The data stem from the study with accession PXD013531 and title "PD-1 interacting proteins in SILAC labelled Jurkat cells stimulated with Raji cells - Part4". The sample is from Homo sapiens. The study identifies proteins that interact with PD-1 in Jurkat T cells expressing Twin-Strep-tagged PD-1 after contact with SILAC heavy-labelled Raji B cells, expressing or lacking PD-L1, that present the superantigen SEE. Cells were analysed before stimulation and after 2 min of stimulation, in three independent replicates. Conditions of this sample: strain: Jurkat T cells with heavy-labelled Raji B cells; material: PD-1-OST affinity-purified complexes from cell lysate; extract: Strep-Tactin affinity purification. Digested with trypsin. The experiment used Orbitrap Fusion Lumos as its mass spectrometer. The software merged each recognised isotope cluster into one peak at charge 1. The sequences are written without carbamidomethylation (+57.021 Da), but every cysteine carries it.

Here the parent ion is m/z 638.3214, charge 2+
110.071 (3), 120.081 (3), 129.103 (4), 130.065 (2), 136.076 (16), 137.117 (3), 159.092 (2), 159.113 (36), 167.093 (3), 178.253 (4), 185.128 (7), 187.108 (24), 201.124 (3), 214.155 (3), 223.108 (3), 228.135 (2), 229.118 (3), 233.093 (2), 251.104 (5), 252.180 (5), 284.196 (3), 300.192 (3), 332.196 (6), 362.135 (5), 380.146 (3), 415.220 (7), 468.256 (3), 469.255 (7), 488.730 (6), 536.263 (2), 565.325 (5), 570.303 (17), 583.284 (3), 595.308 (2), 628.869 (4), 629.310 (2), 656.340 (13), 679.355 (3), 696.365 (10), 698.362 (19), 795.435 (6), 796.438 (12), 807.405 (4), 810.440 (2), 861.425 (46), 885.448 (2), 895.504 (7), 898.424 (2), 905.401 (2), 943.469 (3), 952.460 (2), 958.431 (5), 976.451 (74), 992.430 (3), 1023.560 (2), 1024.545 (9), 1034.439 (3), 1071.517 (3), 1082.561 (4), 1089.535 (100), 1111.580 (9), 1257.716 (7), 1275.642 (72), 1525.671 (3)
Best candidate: SVIDYQTHFR[+10.0083], 0.99
Modifications: a heavy SILAC label on R10 | Elemental formula: C51[13C]6H84N12[15N]4O17 | Error: -0.0 ppm | Share of listed intensity explained: 71% | Bond coverage: 8 of 9 | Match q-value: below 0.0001
Fragment ions: imm H = 110.07; imm F = 120.08; imm Y = 136.08; a2 = 159.11; y1 = 185.13; b2 = 187.11; internal-ID-28 = 201.12; internal-ID = 229.12; b3 = 300.19; y2 = 332.20; b4 = 415.22; y3 = 469.26; y7^2 = 488.73; y8-18^2 = 536.26; y4 = 570.30; y5 = 698.36; y6 = 861.43; y7 = 976.45; y8-18 = 1071.52; y8 = 1089.54; parent = 1275.64